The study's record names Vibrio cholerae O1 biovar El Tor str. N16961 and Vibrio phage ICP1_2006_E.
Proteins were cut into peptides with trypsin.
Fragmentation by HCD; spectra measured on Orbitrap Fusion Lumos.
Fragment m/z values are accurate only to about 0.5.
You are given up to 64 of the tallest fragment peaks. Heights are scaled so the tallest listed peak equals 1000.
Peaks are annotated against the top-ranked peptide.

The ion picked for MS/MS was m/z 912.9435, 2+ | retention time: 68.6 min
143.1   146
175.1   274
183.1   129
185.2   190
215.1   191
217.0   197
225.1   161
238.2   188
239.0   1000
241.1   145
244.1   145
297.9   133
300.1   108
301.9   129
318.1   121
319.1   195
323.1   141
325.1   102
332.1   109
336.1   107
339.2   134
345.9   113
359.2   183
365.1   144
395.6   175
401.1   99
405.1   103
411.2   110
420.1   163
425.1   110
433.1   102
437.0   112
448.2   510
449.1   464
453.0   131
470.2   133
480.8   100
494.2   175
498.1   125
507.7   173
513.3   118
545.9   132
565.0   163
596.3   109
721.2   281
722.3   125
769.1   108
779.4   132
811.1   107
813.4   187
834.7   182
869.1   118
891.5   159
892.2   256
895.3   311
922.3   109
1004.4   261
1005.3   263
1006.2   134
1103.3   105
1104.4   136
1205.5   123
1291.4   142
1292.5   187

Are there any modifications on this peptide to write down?
Yes, oxidation on M5.

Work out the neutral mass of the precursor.
Neutral mass = 2 × (m/z − 1.00728) = 1823.872 Da.

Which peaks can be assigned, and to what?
[(175.1, "y1+"), (319.1, "y3+"), (448.2, "y4+"), (721.2, "y7+"), (891.5, "y9+"), (1004.4, "y10+"), (1103.3, "y11+"), (1291.4, "y13+"), (1104.4, "b11+"), (215.1, "y2-NH3+"), (143.1, "a2+"), (359.2, "a4+")]

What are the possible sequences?
GLSEM[+15.9949]STVLGLSADESGR - near certain, 98%

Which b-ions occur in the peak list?
b11.

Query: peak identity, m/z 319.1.
The peak at m/z 319.1 comes from y3+, that is, the last 3 residues (SGR), charge 1+.